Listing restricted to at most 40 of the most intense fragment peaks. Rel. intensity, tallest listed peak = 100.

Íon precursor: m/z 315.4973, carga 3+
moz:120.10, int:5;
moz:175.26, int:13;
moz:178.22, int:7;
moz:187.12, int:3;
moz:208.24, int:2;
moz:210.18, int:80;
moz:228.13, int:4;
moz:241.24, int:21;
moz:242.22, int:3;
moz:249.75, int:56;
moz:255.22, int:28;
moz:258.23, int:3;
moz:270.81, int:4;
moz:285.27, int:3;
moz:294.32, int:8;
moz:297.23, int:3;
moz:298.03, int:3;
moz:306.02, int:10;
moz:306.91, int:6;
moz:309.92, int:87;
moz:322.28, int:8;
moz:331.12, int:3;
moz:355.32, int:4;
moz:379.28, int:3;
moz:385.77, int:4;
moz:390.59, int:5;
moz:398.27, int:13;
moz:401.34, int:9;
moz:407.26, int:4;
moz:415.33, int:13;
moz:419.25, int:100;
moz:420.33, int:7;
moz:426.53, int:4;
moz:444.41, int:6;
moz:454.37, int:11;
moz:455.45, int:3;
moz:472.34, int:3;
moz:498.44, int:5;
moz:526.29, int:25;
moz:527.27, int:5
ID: FHLQPM(ox)R
Assignment confidence: 0.80
Alternatives: FHLQP(ox)MR [0.15]
Annotation, taking the likeliest candidate:
| m/z | ion |
|---|---|
| 175.26 | y1 |
| 210.18 | y3 2+ |
| 285.27 | b2 |
| 309.92 | parent-H2O 3+ |
| 385.77 | b6 2+ |
| 398.27 | b3 |
| 401.34 | y3-H2O |
| 419.25 | y3 |
| 420.33 | y3 13C |
| 526.29 | b4 |
| 527.27 | b4 13C |

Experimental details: The sample comes from Arabidopsis thaliana. Conditions of this sample: material: recombinant phototropin2 protein. The sample was digested using trypsin. Measurements were performed with LTQ Orbitrap as the instrument. Low-resolution MS/MS; allow 0.5 m/z on fragment masses.